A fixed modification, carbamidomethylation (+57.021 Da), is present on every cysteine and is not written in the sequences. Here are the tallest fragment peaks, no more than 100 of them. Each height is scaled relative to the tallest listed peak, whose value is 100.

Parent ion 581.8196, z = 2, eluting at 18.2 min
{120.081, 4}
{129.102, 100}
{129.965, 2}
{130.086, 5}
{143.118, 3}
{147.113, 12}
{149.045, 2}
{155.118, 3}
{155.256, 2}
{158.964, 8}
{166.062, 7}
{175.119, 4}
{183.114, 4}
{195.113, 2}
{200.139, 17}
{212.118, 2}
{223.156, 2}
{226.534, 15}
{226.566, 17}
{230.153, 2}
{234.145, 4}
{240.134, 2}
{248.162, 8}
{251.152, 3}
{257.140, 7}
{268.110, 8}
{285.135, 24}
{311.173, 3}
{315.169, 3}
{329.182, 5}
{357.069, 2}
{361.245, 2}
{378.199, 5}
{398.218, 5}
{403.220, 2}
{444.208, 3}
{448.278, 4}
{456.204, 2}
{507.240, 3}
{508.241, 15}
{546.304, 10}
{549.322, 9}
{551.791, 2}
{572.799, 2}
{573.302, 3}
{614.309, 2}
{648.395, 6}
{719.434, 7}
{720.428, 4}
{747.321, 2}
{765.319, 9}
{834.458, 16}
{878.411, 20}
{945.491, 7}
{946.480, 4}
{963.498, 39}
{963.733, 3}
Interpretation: AKEDAVTSLTK
Conf.: near certain, 99%
Molecular formula: C49H87N13O19
Calculated monoisotopic mass: 1161.6241 Da
Mass error: +0.5 ppm
Matched intensity: 58%
Backbone bonds with an ion: 10 of 10
Precursor neutral mass: 1161.625 Da
Explained peaks:
  129.102 y1-H2O
  130.086 y1-NH3
  147.113 y1
  183.114 b2-NH3
  200.139 b2
  230.153 y2-H2O
  248.162 y2
  311.173 b3-H2O
  329.182 b3
  361.245 y3
  403.220 internal TSLT
  444.208 b4
  448.278 y4
  546.304 y10++
  549.322 y5
  573.302 p-NH3++
  614.309 b6
  648.395 y6
  719.434 y7
  834.458 y8
  945.491 y9-H2O
  946.480 y9-NH3
  963.498 y9

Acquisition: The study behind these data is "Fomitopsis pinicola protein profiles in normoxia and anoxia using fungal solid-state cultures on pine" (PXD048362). organism=Fomitopsis pinicola. The enzyme used for digestion was trypsin. Run on Orbitrap Exploris 480.